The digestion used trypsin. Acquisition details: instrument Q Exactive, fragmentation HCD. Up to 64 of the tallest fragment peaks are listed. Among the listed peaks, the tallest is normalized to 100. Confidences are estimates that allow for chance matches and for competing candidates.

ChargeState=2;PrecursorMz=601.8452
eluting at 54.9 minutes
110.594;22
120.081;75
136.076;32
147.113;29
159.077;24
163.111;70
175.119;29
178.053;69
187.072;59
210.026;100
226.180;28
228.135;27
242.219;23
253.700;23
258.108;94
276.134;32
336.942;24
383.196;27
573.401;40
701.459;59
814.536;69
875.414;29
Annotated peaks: 258.11: b3, 814.54: y7, 187.07: b2, 701.46: y6, 573.40: y5, 147.11: y1, 159.08: a2
Possible sequences:
1. ADAMLQSILLK (confidence 0.99)
Mods: none; Calculated mass: 1201.6740 Da; Error: +1.5 ppm; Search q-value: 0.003; Observed mass: 1201.676 Da; Residues whose order the peaks leave open: A1-D2, S7-L10